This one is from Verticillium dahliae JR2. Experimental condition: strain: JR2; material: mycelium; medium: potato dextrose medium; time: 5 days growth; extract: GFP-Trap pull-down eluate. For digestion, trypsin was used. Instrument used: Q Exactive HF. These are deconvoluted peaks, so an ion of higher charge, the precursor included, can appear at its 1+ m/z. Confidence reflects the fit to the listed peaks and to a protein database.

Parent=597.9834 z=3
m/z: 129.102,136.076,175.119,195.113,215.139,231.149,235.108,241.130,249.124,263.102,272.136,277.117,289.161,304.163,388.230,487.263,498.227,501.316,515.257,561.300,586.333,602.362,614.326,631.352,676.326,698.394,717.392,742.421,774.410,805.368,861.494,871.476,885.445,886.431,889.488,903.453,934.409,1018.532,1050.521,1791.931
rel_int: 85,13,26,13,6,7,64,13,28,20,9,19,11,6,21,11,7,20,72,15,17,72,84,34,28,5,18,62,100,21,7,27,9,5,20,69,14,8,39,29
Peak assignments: 175.119 = y1 | 289.161 = y2 | 388.230 = y3 | 501.316 = y4 | 602.362 = y5 | 717.392 = y6 | 774.410 = y7 | 903.453 = y8 | 1050.521 = y9 | 515.257 = b4 | 614.326 = b5 | 742.421 = b6 | 889.488 = b7 | 1018.532 = b8 | 272.136 = y2-NH3 | 885.445 = y8-H2O | 886.431 = y8-NH3 | 498.227 = b4-NH3 | 249.124 = b4-H2O++ | 871.476 = b7-H2O | 487.263 = a4 | 586.333 = a5 | 861.494 = a7 | 1791.931 = prec | 215.139 = internal-TL | 277.117 = internal-FE
Suggested sequence: [Carbamidomethyl]-TRAEVKFEGDTLVNR
Probability: 70%
Not ruled out: another sequence or form - 30%
Precursor neutral mass: 1790.928 Da